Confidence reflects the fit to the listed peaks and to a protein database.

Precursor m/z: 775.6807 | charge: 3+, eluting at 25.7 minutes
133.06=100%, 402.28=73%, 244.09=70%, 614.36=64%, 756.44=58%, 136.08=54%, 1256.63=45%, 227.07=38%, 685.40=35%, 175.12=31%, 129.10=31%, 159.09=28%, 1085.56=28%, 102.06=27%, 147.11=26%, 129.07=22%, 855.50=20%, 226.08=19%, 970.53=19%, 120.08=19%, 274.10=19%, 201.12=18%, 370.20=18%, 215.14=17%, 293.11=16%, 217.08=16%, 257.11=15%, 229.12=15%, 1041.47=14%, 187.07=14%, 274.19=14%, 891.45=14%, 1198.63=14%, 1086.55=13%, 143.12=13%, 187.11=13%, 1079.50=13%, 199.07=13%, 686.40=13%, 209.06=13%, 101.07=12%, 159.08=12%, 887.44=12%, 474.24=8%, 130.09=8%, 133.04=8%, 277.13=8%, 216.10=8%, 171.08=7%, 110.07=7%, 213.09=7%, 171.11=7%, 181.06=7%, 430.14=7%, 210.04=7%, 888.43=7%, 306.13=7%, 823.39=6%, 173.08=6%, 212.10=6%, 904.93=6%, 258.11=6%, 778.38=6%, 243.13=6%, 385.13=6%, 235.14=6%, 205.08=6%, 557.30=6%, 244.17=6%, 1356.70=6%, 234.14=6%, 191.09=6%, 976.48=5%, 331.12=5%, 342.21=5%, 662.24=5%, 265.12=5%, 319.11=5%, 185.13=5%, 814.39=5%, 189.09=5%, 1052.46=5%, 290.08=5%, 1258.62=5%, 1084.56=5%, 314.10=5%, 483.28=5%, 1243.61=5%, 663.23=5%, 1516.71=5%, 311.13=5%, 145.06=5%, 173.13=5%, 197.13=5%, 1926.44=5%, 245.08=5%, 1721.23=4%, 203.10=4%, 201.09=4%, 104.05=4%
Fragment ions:
- y_1, 147.11
- y_3, 402.28
- y_5, 614.36
- y_6, 685.40
- y_7, 756.44
- y_8, 855.50
- y_9, 970.53
- y_10, 1085.56
- y_11, 1198.63
- y_13, 1356.70
- y_14, 1516.71
- y_15^2+, 823.39
- y_16^2+, 904.93
- y_19^2+, 1041.47
- b_2, 244.09
- b_3, 331.12
- y_1-18, 129.10
- y_1-17, 130.09
- y_15-18^2+, 814.39
- b_2-18, 226.08
- b_2-17, 227.07
- b_3-17, 314.10
- b_6-18, 662.24
- b_6-17, 663.23
- a_2, 216.10
- internal-VA-28, 143.12
- internal-SG, 145.06
- internal-SA, 159.08
- internal-VA, 171.11
- internal-AL, 185.13
- internal-GE, 187.07
- internal-LN(+0.98)-28, 201.12
- internal-PD, 213.09
- internal-LN(+0.98), 229.12
- internal-EY-28, 265.12
- internal-SGE, 274.10
- internal-EC(+57.02), 290.08
- internal-EY, 293.11
- internal-C(+57.02)SA, 319.11
- Imm-Q, 101.07
- Imm-E, 102.06
- Imm-C(cam), 133.04
- Imm-Y, 136.08
Putative peptide: DQSGEYEC(+57.02)SALN(+0.98)DVAAPDVRK
Match probability: 99%
Modified residues: carbamidomethylation on C8 and deamidation on N12 | Mass error: -1.0 ppm | Matched intensity: 56% | Bonds covered: 15 of 20 | Protein: Opioid-binding protein/cell adhesion molecule (OPCML, Q14982) | Species: Homo sapiens | Neutral mass: 2324.020 Da | Order not shown by the fragments: D1-Q2, G4-E5, S9-A10, P17-D18, V19-R20

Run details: The sample analysed here came from Homo sapiens. The sample: run type: fraction series; material: post-mortem brain tissue; clinical group: dementia; fraction: ERLIC fraction 13. Peptides were produced with trypsin as the protease. Spectra were acquired by HCD fragmentation.